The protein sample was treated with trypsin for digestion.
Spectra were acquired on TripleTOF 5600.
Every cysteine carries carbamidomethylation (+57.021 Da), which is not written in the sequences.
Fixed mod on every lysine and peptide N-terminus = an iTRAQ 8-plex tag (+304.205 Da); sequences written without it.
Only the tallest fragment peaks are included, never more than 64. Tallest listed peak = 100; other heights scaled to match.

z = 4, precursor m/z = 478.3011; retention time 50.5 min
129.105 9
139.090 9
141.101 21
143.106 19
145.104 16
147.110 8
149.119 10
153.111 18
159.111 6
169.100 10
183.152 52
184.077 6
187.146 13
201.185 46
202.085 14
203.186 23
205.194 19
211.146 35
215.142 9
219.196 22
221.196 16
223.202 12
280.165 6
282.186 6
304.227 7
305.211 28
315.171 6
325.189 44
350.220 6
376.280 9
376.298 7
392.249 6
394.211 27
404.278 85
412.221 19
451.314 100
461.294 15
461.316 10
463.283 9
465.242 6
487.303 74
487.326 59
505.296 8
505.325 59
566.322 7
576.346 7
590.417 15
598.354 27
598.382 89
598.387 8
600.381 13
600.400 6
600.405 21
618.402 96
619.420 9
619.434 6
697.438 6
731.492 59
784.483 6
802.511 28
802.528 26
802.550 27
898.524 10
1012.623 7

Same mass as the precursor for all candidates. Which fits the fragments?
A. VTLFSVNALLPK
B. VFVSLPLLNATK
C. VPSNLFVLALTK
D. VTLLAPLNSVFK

D.

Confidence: very high
Peak identities:
intact tag: 305.211
a1: 376.280
b1: 404.278
y1: 451.314
b2: 505.325
a3: 590.417
y2: 598.387
b3-H2O: 600.400
b3: 618.402
b4: 731.492
y4: 784.483
b5: 802.528
y5: 898.524